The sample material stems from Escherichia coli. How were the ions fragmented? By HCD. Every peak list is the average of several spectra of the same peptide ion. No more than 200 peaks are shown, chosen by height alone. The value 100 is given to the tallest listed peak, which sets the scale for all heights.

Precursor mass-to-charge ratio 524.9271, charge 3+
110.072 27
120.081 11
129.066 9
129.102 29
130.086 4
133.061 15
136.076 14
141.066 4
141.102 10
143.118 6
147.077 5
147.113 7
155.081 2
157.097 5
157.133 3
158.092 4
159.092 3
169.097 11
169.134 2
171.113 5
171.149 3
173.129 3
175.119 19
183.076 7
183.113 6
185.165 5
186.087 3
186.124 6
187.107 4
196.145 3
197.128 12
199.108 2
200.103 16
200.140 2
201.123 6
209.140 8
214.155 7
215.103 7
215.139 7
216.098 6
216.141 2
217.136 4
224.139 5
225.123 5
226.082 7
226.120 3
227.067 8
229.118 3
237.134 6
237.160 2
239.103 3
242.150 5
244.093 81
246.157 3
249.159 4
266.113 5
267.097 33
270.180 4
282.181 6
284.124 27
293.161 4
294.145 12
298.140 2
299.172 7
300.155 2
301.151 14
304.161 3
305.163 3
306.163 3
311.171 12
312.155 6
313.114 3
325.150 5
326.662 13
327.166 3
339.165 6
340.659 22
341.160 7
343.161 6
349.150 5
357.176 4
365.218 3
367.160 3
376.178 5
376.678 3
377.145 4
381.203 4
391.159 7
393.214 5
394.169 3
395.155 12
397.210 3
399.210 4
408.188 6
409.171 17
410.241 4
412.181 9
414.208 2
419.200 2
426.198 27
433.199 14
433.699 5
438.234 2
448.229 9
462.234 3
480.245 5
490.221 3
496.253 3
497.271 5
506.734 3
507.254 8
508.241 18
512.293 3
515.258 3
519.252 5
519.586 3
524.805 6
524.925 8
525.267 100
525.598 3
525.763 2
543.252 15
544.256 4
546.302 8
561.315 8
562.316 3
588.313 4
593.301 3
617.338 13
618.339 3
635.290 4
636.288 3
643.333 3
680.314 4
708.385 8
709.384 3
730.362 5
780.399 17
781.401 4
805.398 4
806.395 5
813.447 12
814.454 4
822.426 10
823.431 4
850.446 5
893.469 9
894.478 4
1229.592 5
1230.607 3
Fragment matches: 175.119 y1 +R, 448.229 y3 +SW, 561.315 y4 +I, 708.385 y5 +F, 822.426 y6 +N, 893.469 y7 +A, 414.208 b3 +RQE, 543.252 b4 +E, 680.314 b5 +H, 340.659 b5 2+, 376.178 b6 2+ +A, 433.199 b7 2+ +N, 506.734 b8 2+ +F, 158.092 y1-NH3, 805.398 y6-NH3, 438.234 y7-H2O 2+, 507.254 y8-NH3 2+, 515.258 a4, 519.252 prec-NH3 3+, 524.925 prec 3+, 462.234 internal NFIS, 110.072 imm. H, 120.081 imm. F, 159.092 imm. W, 341.160 b5 2+ 13C, 376.678 b6 2+ 13C, 433.699 b7 2+ 13C, 519.586 prec-NH3 3+ 13C, 544.256 b4 13C, 562.316 y4 13C, 709.384 y5 13C, 823.431 y6 13C, 894.478 y7 13C
Likeliest peptide: RQEEHANFISWR
Probability correct: 0.99
Next best: none
Modified residues: none
Explained intensity: 20%
Source protein: Peptidoglycan D,D-transpeptidase FtsI (ftsI, P0AD68)
Location: 12-23
Taxon: Escherichia coli
Stretches of unproven order: R1-E3, S10-W11